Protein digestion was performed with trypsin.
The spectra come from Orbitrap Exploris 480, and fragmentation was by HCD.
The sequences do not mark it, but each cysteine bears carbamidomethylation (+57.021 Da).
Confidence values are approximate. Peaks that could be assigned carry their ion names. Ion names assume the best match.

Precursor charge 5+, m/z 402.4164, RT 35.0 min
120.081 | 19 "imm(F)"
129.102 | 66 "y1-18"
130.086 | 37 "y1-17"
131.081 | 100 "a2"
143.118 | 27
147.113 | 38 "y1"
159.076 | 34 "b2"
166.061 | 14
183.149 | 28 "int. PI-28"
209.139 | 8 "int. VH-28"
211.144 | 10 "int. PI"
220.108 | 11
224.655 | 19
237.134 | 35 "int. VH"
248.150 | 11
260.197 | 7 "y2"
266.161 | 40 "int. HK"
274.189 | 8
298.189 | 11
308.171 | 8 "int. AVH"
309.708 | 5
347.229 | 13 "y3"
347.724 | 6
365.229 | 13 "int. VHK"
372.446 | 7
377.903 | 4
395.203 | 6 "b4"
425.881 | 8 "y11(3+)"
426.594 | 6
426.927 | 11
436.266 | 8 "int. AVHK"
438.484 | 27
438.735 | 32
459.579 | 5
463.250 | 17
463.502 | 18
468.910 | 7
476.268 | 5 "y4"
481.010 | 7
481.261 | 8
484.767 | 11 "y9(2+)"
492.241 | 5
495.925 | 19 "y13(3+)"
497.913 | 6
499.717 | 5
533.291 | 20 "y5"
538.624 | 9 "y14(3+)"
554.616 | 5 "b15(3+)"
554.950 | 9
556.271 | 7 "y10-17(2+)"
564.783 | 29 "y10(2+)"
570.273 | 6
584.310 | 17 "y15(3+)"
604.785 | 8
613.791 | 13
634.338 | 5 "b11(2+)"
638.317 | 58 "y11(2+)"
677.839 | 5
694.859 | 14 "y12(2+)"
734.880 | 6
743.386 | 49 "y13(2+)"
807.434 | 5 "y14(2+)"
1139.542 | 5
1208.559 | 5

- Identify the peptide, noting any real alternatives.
  1. SAVHKPIFCARHAGESLK: firm

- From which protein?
  Brain tumor protein-like (LOC113508404, A0A7E5X1Z5), residues 168 to 185.

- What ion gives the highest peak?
  The signal at m/z 131.081 is annotated a2: the first 2 residues (SA), charge 1+, minus CO.

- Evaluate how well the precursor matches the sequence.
  The m/z should be 402.4167 in theory, so the error is -0.8 ppm.